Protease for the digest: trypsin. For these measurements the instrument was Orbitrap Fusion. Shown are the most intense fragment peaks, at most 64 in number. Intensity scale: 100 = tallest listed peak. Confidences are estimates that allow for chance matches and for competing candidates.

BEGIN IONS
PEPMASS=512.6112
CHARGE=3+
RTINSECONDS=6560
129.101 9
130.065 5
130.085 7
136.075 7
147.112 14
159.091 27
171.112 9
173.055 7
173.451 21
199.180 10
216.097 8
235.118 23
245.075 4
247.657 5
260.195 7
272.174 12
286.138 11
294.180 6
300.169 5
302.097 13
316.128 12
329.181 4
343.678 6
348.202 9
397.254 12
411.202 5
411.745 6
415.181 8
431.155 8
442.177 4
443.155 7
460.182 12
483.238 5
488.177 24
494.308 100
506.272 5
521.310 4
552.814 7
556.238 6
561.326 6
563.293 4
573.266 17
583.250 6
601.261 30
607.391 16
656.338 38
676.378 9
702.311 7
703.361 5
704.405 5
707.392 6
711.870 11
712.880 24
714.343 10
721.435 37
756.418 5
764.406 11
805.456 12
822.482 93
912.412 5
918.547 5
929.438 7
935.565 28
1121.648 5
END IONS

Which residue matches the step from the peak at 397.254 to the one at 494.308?
The residue mass of proline (P) is 97.053, which matches the gap of 97.054.

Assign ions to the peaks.
147.112 [y1], 260.195 [y2], 397.254 [y3], 494.308 [y4], 247.657 [y4²⁺], 607.391 [y5], 721.435 [y6], 822.482 [y7], 411.745 [y7²⁺], 935.565 [y8], 1121.648 [y9], 561.326 [y9²⁺], 711.870 [y12²⁺], 171.112 [b2], 286.138 [b3], 415.181 [b4], 601.261 [b5], 714.343 [b6], 929.438 [b8], 129.101 [y1-H2O], 130.085 [y1-NH3], 704.405 [y6-NH3], 805.456 [y7-NH3], 918.547 [y8-NH3], 552.814 [y9-NH3²⁺], 703.361 [y12-NH3²⁺], 583.250 [b5-H2O], 912.412 [b8-NH3], 573.266 [a5], 173.055 [GD internal], 216.097 [TN internal], 235.118 [PH internal], 245.075 [DE internal], 272.174 [WI-CO internal], 300.169 [WI internal], 302.097 [GDE internal], 316.128 [EW internal], 329.181 [ITN internal], 348.202 [LPH internal], 431.155 [DEW internal], 488.177 [GDEW internal], 159.091 [Imm-W]

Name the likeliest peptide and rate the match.
IGDEWITNLPHIK
Match confidence: 0.99

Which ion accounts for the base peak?
Ion y4 is the peak at m/z 494.308: the last 4 residues (PHIK), charge 1+.

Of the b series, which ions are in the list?
b2, b3, b4, b5, b6 and b8.